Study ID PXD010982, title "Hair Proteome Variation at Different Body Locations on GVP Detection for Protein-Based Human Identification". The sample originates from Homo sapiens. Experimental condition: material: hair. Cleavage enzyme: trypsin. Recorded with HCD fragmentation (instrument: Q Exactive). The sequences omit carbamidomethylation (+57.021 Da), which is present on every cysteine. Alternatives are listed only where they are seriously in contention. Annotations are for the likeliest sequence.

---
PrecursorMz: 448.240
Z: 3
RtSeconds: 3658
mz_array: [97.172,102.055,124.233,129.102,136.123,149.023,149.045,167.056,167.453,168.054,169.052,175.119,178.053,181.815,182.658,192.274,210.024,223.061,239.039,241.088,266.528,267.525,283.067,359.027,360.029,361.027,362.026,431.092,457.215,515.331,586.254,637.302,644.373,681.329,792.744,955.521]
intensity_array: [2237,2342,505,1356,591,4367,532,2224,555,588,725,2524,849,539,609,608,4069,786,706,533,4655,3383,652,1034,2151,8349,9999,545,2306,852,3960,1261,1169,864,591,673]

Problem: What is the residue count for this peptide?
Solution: The peptide is 11 residues long.

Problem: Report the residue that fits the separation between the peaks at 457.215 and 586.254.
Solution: The step is 129.039; glutamate (E) has residue mass 129.043 and matches it.

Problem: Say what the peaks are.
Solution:
* 175.119 = y1
* 515.331 = y4
* 644.373 = y5
* 457.215 = b4
* 586.254 = b5
* 681.329 = b6-18
* 102.055 = Imm-E

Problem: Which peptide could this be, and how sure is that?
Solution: RDNAELENLIR (0.99)

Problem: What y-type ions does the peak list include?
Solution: y1, y4 and y5.